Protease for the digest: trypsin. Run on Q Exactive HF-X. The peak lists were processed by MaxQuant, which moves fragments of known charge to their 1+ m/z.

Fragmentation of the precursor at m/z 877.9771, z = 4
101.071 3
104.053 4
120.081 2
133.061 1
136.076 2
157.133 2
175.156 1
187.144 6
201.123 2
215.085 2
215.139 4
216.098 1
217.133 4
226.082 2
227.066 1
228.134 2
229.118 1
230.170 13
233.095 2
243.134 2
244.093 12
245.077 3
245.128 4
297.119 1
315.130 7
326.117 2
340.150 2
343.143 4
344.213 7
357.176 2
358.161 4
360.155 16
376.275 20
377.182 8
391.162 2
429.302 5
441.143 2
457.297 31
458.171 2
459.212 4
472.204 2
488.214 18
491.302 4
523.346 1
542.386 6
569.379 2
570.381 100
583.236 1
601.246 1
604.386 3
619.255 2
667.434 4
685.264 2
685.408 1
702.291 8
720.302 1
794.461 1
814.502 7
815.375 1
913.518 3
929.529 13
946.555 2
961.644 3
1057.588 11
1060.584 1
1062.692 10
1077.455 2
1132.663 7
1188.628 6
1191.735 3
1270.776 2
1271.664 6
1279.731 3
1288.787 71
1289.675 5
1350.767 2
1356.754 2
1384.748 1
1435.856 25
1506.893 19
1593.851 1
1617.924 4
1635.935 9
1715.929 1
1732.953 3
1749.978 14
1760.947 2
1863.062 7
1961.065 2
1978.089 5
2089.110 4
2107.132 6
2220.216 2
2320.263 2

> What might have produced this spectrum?
* (tmt)-NLIPFDQMTIEDLNEAFPETK(tmt)LDK(tmt) [0.99]

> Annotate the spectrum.
* 101.071 = Q immonium
* 104.053 = M immonium
* 120.081 = F immonium
* 187.144 = internal TI-CO
* 201.123 = internal DL-CO
* 215.085 = internal MT-H2O
* 215.139 = internal TI
* 216.098 = internal DQ-CO
* 217.133 = internal PF-CO
* 227.066 = internal ED-H2O
* 228.134 = internal LN
* 229.118 = internal DL
* 230.170 = cleaved tag
* 233.095 = internal MT
* 243.134 = internal IE
* 244.093 = internal DQ
* 245.077 = internal ED
* 245.128 = internal PF
* 297.119 = internal NEA-H2O
* 315.130 = internal NEA
* 340.150 = internal IED-H2O
* 344.213 = b1+
* 357.176 = internal LNE
* 358.161 = internal IED
* 360.155 = internal PFD
* 376.275 = y1+
* 391.162 = internal FDQ
* 429.302 = a2+
* 457.297 = b2+
* 459.212 = internal TIED
* 472.204 = internal EDLN
* 488.214 = internal PFDQ
* 491.302 = y2+
* 542.386 = a3+
* 570.381 = b3+
* 604.386 = y3+
* 619.255 = internal PFDQM
* 667.434 = b4+
* 685.408 = internal PETK(tmt)
* 720.302 = internal PFDQMT
* 814.502 = b5+
* 913.518 = internal PETK(tmt)LD
* 929.529 = b6+
* 961.644 = y4+
* 1057.588 = b7+
* 1062.692 = y5+
* 1188.628 = b8+
* 1191.735 = y6+
* 1270.776 = y7-H2O+
* 1271.664 = b9-H2O+
* 1288.787 = y7+
* 1289.675 = b9+
* 1384.748 = b10-H2O+
* 1435.856 = y8+
* 1506.893 = y9+
* 1617.924 = y10-H2O+
* 1635.935 = y10+
* 1732.953 = y11-NH3+
* 1749.978 = y11+
* 1863.062 = y12+
* 1961.065 = y13-NH3+
* 1978.089 = y13+
* 2089.110 = y14-H2O+
* 2107.132 = y14+
* 2220.216 = y15+

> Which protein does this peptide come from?
ATP synthase peripheral stalk subunit d, mitochondrial (ATP5PD, O75947), residues 124 to 147.

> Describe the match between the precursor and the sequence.
That is an error of +0.4 ppm, since the calculated m/z is 877.9768.

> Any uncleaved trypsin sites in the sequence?
It contains 1, located after K21.